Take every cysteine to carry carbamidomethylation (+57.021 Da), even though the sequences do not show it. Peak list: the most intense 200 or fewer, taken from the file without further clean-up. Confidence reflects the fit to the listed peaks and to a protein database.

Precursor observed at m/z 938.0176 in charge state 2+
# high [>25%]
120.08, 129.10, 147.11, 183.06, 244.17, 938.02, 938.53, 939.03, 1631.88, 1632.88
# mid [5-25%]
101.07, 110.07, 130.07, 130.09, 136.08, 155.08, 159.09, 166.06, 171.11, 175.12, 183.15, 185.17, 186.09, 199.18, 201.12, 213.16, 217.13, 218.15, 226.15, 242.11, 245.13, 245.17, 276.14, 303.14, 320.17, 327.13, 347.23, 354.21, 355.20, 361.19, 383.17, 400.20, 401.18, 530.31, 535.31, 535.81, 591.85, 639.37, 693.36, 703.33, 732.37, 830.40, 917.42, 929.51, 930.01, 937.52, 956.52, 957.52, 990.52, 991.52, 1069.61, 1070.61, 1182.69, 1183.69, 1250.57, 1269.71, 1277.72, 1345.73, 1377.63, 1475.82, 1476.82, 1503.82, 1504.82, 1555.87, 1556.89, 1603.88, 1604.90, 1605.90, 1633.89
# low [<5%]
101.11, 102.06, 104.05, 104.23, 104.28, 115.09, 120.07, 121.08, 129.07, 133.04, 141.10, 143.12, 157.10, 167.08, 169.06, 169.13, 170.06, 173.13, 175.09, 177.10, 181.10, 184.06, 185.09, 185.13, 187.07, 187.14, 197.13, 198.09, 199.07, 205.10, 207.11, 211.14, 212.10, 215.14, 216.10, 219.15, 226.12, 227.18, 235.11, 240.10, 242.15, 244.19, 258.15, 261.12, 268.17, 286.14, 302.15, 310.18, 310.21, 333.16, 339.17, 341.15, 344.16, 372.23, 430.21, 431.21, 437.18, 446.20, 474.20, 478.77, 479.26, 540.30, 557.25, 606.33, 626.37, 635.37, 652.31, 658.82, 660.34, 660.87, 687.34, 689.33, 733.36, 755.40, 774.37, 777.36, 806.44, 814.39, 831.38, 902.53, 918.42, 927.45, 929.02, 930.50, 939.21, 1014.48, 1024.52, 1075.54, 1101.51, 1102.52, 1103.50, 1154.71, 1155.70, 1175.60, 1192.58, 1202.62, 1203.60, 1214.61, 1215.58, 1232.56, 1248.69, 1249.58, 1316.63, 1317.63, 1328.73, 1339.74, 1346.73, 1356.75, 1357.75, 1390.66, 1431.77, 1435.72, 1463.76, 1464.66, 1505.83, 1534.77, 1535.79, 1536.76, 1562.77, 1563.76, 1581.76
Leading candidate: YRPLPSLELISSFQPK (secure)
PTMs: none
Formula: C88H139N21O24
Theoretical neutral mass: 1874.0302 Da
Precursor error: -5.1 ppm
Bonds covered: 11 of 15
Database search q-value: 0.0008
Source protein: Elongin-A (ELOA, Q14241)
Organism: Homo sapiens
Order not shown by the fragments: Y1-R2, P3-L4, S6-E8
Identified fragments: 147.11 -> y_1, 244.17 -> y_2, 372.23 -> y_3, 606.33 -> y_5, 693.36 -> y_6, 806.44 -> y_7, 1248.69 -> y_11, 1345.73 -> y_12, 1555.87 -> y_14, 320.17 -> b_2, 530.31 -> b_4, 956.52 -> b_8, 478.77 -> b_8^2, 1069.61 -> b_9, 535.31 -> b_9^2, 1182.69 -> b_10, 591.85 -> b_10^2, 1269.71 -> b_11, 635.37 -> b_11^2, 1356.75 -> b_12, 1503.82 -> b_13, 1631.88 -> b_14, 129.10 -> y_1-H2O, 130.09 -> y_1-NH3, 226.15 -> y_2-H2O, 354.21 -> y_3-H2O, 355.20 -> y_3-NH3, 303.14 -> b_2-NH3, 400.20 -> b_3-NH3, 626.37 -> b_11-H2O^2, 1603.88 -> a_14, 929.02 -> precursor-H2O^2, 929.51 -> precursor-NH3^2, 938.02 -> precursor^2, 157.10 -> int PS-CO, 167.08 -> int PS-H2O, 173.13 -> int SL-CO, 183.15 -> int PL-CO, 185.09 -> int PS, 199.18 -> int LI-CO, 201.12 -> int SL, 207.11 -> int SF-CO, 211.14 -> int PL, 226.12 -> int QP, 227.18 -> int LI, 235.11 -> int SF, 276.14 -> int FQ, 540.30 -> int PSLEL, 101.07 -> imm Q, 101.11 -> imm K, 102.06 -> imm E, 120.08 -> imm F, 136.08 -> imm Y, 121.08 -> imm F 13C, 245.17 -> y_2 13C, 479.26 -> b_8^2 13C, 535.81 -> b_9^2 13C, 930.01 -> precursor-NH3^2 13C, 938.53 -> precursor^2 13C, 939.03 -> precursor^2 13C2, 957.52 -> b_8 13C, 1070.61 -> b_9 13C, 1346.73 -> y_12 13C, 1357.75 -> b_12 13C, 1504.82 -> b_13 13C, 1505.83 -> b_13 13C2, 1556.89 -> y_14 13C, 1632.88 -> b_14 13C, 1633.89 -> b_14 13C2

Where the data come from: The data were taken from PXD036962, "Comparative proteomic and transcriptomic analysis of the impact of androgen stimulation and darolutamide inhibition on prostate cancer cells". Taxonomy: Homo sapiens. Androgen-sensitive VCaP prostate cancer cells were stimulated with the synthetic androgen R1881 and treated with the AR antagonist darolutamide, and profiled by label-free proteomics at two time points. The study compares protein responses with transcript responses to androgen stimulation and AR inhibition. Sample conditions: strain: VCaP; material: prostate cancer cell line. The digestion used trypsin. The instrument in this experiment was Q Exactive Plus; ions were fragmented by HCD.